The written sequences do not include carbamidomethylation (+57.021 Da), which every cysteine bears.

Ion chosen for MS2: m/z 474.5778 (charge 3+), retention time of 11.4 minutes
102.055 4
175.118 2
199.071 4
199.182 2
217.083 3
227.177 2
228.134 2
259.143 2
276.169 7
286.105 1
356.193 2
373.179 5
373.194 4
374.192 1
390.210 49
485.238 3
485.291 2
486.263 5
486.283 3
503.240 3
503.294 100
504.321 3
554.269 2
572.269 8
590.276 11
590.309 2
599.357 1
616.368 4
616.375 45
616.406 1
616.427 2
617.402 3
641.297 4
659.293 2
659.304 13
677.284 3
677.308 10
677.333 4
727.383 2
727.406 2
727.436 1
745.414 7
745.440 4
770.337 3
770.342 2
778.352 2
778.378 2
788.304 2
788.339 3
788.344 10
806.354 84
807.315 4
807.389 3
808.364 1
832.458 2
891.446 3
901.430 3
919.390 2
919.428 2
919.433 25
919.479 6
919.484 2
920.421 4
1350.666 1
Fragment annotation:
  102.06 Imm-E
  175.12 y1
  199.07 int(SE-18)
  217.08 int(SE)
  228.13 int(LN)
  259.14 y2-17
  276.17 y2
  356.19 b4-18
  373.18 y3-17
  390.21 y3
  485.24 b5-18
  485.29 y4-18
  486.26 y4-17
  503.24 b5
  503.29 y4
  572.27 b6-18
  590.28 b6
  599.36 y5-17
  616.38 y5
  659.30 b7-18
  677.31 b7
  727.41 y6-18
  745.41 y6
  778.35 a8
  788.34 b8-18
  806.35 b8
  832.46 y7
  901.43 b9-18
  919.43 b9
  919.48 y8
Sequence: KGTSESSEILNTR
Probability: 0.99
Calculated monoisotopic mass: 1420.7158 Da | Mass error: -3.0 ppm | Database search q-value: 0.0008 | Protein: Down syndrome cell adhesion molecule (C7M84_000328, A0A423TWR9) | Order not fixed by the main ion series: K1-E5

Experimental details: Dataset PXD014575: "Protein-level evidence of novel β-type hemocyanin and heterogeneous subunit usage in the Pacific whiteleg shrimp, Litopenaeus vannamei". Species of origin: Penaeus vannamei. Recorded for this sample: material: hemolymph. Proteins were subjected to digestion with trypsin. The data come from TripleTOF 5600.